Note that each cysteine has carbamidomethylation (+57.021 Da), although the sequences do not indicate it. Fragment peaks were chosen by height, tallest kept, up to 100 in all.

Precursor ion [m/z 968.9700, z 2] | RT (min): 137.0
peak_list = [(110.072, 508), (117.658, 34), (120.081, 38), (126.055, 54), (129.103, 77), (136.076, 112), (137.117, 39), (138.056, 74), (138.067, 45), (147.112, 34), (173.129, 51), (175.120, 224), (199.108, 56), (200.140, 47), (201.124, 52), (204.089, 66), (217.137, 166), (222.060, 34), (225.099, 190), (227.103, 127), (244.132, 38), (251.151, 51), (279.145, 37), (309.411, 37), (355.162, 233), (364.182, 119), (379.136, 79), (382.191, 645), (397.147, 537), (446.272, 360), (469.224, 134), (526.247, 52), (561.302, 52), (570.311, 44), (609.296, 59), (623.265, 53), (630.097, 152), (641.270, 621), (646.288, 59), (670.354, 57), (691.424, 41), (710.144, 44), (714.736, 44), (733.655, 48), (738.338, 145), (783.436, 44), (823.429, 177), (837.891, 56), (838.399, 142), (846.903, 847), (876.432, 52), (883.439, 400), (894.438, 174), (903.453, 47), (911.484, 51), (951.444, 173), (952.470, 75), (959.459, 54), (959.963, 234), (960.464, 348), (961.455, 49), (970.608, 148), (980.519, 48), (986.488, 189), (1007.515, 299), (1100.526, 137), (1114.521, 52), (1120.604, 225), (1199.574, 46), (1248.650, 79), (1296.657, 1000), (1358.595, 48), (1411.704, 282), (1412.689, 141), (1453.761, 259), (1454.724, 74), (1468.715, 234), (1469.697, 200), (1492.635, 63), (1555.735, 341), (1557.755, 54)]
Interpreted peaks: 175.120 -> y1 +R | 446.272 -> y4 +TAV | 561.302 -> y5 +D | 823.429 -> y7 +YV | 986.488 -> y8 +Y | 1100.526 -> y9 +N | 1296.657 -> y11 +PV | 1411.704 -> y12 +D | 1468.715 -> y13 +G | 1555.735 -> y14 +S | 846.903 -> y15^2 +H | 903.453 -> y16^2 +I | 382.191 -> b3 +MIH | 469.224 -> b4 +S | 526.247 -> b5 +G | 641.270 -> b6 +D | 738.338 -> b7 +P | 951.444 -> b9 +VN | 837.891 -> y15-18^2 | 838.399 -> y15-17^2 | 894.438 -> y16-18^2 | 364.182 -> b3-18 | 623.265 -> b6-18 | 1358.595 -> b12-18 | 217.137 -> a2 | 959.963 -> parent-18^2 | 960.464 -> parent-17^2 | 225.099 -> int. HS | 251.151 -> int. IH | 397.147 -> int. HSGD | 110.072 -> imm. H | 136.076 -> imm. Y
Interpretation: MIHSGDPVNYYVDTAVR (prob. 99%)
Modified residues: none | Monoisotopic mass: 1935.9149 Da | From protein: Small ribosomal subunit protein uS3 (RPS3, P23396) | Species: Homo sapiens | Order not fixed by the main ion series: Y11-V12, T14-V16

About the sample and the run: The sample analysed here came from Homo sapiens. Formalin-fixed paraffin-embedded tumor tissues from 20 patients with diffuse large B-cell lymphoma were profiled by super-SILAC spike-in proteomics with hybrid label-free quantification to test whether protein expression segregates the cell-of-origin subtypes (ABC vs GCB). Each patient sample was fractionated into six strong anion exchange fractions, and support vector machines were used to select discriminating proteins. Experimental condition: material: formalin-fixed paraffin-embedded tumor tissue; clinical group: diffuse large B-cell lymphoma; mixed: patient tumor and super-SILAC cell line standard; extract: tryptic peptides, strong anion exchange fractionation. Peptide fragmentation: HCD.